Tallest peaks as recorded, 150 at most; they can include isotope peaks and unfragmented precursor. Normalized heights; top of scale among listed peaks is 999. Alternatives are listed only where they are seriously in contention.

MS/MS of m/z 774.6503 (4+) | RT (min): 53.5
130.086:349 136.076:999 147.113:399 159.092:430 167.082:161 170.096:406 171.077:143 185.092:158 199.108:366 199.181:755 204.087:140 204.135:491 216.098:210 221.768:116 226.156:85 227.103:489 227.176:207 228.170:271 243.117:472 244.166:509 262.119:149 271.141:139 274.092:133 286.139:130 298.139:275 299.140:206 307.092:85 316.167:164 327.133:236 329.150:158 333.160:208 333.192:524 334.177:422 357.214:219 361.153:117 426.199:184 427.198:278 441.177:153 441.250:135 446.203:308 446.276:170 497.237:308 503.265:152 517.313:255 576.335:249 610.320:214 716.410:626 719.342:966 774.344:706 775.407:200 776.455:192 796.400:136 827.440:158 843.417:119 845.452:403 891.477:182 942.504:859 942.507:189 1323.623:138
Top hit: VKEEEDLSLC(cam)AHTLILSTNPEAQALWK
Reliability: 90%
Other candidates: nothing close
PTMs: carbamidomethylation on C10
Formula: C136H219N35O45S
Monoisotopic mass: 3094.5645 Da
Intensity explained: 35%
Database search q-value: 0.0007
Source protein: Galectin-3-binding protein (LGALS3BP, A0A3Q2I8H8)
Position in protein: 161-187
Neutral mass: 3094.572 Da
Residues the ladder does not order: V1-K2, E4-L7, S8-N19, A22-Q23
Interpreted peaks: 130.086 -> y1-NH3, 147.113 -> y1, 159.092 -> Imm-W, 228.170 -> b2, 271.141 -> int. AQA, 298.139 -> int. PEA, 316.167 -> y2-NH3, 333.192 -> y2, 357.214 -> b3, 361.153 -> int. SLC(cam), 426.199 -> int. PEAQ, 446.276 -> y3, 497.237 -> int. PEAQA, 517.313 -> y4, 610.320 -> int. PEAQAL, 716.410 -> y6, 827.440 -> y7-H2O, 843.417 -> b7, 845.452 -> y7, 942.504 -> y8

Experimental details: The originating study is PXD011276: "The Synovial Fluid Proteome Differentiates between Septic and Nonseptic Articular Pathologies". The material is from Equus caballus. Experimental condition: material: synovial fluid; health: osteochondrosis; extract: ProteoMiner low-abundance protein enrichment, on-bead tryptic digest. Proteins were digested with trypsin. Which instrument? Q Exactive.